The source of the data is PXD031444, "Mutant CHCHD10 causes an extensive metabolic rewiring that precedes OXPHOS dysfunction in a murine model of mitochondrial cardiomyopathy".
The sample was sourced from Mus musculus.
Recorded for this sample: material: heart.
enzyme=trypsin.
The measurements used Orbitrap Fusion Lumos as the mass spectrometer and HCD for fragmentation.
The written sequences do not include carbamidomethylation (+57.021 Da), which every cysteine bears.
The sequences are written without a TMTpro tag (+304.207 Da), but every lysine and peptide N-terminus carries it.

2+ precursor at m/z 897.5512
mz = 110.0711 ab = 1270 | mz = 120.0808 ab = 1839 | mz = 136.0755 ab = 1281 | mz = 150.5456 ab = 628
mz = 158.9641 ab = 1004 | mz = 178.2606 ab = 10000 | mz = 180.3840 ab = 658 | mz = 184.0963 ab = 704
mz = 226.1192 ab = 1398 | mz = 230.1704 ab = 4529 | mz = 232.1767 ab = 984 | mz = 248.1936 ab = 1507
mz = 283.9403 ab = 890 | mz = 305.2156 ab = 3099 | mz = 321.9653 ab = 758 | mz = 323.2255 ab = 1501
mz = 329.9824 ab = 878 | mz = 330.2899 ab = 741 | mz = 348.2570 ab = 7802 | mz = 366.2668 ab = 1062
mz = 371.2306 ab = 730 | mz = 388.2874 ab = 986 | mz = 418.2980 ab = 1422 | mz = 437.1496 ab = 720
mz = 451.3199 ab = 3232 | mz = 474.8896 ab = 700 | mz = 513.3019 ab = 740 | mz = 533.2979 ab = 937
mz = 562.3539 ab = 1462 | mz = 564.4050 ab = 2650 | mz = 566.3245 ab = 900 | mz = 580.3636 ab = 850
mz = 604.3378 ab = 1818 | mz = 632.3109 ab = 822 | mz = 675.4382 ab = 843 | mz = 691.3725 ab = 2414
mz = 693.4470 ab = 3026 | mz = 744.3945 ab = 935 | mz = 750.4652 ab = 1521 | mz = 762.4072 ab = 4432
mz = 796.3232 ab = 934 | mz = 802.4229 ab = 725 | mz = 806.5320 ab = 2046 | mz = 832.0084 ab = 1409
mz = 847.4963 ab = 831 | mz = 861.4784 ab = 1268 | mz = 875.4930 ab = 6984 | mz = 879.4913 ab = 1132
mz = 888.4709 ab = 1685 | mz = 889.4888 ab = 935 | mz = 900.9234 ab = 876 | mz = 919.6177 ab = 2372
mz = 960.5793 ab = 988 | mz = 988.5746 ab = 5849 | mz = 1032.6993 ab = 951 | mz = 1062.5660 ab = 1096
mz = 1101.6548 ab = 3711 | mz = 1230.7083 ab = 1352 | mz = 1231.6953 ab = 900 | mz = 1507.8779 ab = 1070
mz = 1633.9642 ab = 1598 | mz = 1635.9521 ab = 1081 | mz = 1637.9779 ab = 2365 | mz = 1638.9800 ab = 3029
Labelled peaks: 564.4050 (y2); 693.4470 (y3); 806.5320 (y4); 919.6177 (y5); 1032.6993 (y6); 533.2979 (b4); 604.3378 (b5); 691.3725 (b6); 762.4072 (b7); 875.4930 (b8); 988.5746 (b9); 1101.6548 (b10); 1230.7083 (b11); 832.0084 (b12++); 675.4382 (y3-H2O); 744.3945 (b7-H2O); 847.4963 (a8); 960.5793 (a9); 305.2156 (intact tag)
Rank 1: GGGGASALLIEKL (very high, 99%)
Modified residues: only the fixed ones
Molecular formula: C68[13C]14H142N16[15N]4O23
Error: -1.6 ppm
From protein: Acetyl-CoA acetyltransferase, mitochondrial (Acat1, Q8QZT1)
Protein positions: 412-424
Organism: Mus musculus
Stretches of unproven order: G1-G4